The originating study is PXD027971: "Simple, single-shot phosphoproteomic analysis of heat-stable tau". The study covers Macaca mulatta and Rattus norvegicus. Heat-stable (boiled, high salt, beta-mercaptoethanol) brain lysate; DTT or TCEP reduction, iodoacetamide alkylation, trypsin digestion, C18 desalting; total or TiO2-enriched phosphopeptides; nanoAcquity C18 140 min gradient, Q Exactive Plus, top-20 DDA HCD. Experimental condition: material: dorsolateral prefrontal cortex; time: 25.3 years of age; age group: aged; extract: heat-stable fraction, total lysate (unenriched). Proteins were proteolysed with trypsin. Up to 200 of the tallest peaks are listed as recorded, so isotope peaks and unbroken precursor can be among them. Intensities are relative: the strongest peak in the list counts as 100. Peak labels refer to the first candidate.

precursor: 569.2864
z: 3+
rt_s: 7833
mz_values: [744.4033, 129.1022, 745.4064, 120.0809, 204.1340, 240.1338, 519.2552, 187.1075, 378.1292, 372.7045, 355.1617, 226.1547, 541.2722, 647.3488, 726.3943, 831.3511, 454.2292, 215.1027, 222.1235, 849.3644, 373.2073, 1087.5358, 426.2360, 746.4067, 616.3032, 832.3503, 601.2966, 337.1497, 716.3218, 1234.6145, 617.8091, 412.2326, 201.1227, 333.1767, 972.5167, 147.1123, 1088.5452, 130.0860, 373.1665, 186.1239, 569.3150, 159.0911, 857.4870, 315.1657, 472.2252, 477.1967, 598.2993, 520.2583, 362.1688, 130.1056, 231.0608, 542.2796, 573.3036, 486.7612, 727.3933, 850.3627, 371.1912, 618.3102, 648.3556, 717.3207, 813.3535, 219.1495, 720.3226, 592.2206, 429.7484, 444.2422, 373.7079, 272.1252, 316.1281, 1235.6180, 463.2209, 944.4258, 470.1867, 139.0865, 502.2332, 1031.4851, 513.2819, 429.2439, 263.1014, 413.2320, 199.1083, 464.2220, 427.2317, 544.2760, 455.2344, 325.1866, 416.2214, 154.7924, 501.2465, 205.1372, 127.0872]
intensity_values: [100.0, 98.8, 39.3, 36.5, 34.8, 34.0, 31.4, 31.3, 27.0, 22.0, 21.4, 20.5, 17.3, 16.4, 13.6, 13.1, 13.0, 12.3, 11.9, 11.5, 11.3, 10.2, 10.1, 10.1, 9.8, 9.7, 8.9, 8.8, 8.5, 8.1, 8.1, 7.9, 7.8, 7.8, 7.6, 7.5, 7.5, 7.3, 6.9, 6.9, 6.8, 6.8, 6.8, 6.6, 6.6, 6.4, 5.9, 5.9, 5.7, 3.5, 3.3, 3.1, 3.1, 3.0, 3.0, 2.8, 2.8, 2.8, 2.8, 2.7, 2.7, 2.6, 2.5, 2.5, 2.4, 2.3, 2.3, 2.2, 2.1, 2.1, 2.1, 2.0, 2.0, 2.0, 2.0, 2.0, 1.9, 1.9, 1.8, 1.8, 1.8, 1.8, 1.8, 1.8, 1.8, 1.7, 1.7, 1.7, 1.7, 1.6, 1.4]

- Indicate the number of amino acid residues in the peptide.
  14 residues long.

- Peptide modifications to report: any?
  None.

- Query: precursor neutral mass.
  Applying (m/z − 1.00728) × 3 yields 1704.837 Da.

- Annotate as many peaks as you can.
  147.1123	y_1
204.1340	y_2
333.1767	y_3
519.2552	y_4
647.3488	y_5
744.4033	y_6
372.7045	y_6^2
857.4870	y_7
429.2439	y_7^2
972.5167	y_8
486.7612	y_8^2
1087.5358	y_9
544.2760	y_9^2
1234.6145	y_10
617.8091	y_10^2
373.1665	b_3
849.3644	b_7
129.1022	y_1-H2O
130.0860	y_1-NH3
186.1239	y_2-H2O
187.1075	y_2-NH3
315.1657	y_3-H2O
501.2465	y_4-H2O
502.2332	y_4-NH3
726.3943	y_6-H2O
240.1338	b_2-H2O
355.1617	b_3-H2O
454.2292	b_4-H2O
601.2966	b_5-H2O
716.3218	b_6-H2O
831.3511	b_7-H2O
944.4258	b_8-H2O
215.1027	internal-DV
226.1547	internal-PK
231.0608	internal-DD
263.1014	internal-FD
316.1281	internal-WE
362.1688	internal-DVF
378.1292	internal-FDD
412.2326	internal-PKW
477.1967	internal-DVFD
541.2722	internal-PKWE
598.2993	internal-PKWEG
120.0809	imm F
159.0911	imm W
130.1056	y_1-H2O 13C
205.1372	y_2 13C
373.2073	y_6^2 13C
373.7079	y_6^2 13C2
413.2320	internal-PKW 13C
455.2344	b_4-H2O 13C
520.2583	y_4 13C
542.2796	internal-PKWE 13C
618.3102	y_10^2 13C
648.3556	y_5 13C
717.3207	b_6-H2O 13C
727.3933	y_6-H2O 13C
745.4064	y_6 13C
746.4067	y_6 13C2
832.3503	b_7-H2O 13C
850.3627	b_7 13C
1088.5452	y_9 13C
1235.6180	y_10 13C

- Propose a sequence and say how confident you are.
  EKDVFDDIPKWEGK
Confidence: 99%
Alternative assignments: none found

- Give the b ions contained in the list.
  b3 and b7.

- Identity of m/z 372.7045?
  m/z 372.7045 is labelled y_6^2, which refers to the last 6 residues (PKWEGK), charge 2+.

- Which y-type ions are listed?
  y1, y2, y3, y4, y5, y6, y7, y8, y9 and y10.

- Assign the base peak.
  The ion observed at m/z 744.4033 is y_6. It represents the last 6 residues (PKWEGK), charge 1+.